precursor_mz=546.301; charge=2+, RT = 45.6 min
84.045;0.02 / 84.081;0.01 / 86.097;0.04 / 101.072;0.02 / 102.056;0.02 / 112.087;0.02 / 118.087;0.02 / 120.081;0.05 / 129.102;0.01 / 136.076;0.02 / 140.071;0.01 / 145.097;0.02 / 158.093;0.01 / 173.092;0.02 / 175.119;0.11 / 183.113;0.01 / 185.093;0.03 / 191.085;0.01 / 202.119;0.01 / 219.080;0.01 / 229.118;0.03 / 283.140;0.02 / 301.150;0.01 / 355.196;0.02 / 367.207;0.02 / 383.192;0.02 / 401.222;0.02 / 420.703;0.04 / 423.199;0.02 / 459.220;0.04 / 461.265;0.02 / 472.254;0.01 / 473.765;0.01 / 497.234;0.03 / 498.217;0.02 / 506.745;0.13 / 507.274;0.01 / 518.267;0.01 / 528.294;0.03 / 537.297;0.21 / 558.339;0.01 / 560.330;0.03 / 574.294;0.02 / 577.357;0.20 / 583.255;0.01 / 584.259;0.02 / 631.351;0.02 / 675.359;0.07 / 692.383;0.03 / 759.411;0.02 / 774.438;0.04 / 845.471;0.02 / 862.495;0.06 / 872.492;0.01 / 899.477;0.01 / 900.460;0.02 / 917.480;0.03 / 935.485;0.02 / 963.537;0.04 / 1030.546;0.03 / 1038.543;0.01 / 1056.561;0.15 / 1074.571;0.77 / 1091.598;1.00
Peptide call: QTAVDVFRR
Confidence: 0.99
Modified residues: none | Molecular formula: C47H78N16O14 | Bonds covered: 6 of 8 | Protein: GTP-binding protein Rheb (RHEB, Q15382) | Position in protein: 154-162 | Species: Homo sapiens
Interpreted peaks:
imm(Q-NH3): 84.05
a1: 101.07
imm(R-NH3): 112.09
imm(F): 120.08
y1-NH3: 158.09
y1: 175.12
a2: 202.12
b3-H2O: 283.14
b3: 301.15
b4-NH3: 383.19
y3-NH3: 461.27
b5-H2O: 497.23
b5-NH3: 498.22
p-H2O++: 537.30
y4-NH3: 560.33
y4: 577.36
y5-NH3: 675.36
y5: 692.38
y7: 862.50
b8-H2O: 899.48
b8-NH3: 900.46
b8: 917.48
y8: 963.54
p: 1091.60

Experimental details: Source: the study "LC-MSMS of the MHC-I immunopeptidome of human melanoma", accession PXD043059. The sample was obtained from Homo sapiens. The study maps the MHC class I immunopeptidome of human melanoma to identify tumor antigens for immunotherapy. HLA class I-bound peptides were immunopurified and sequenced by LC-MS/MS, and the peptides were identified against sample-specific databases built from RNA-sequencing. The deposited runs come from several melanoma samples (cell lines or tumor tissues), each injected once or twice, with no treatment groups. Sample details: extract: MHC class I immunoprecipitated peptides. Enzyme: none (no digestion step). Tandem mass spectra were obtained on orbitrap.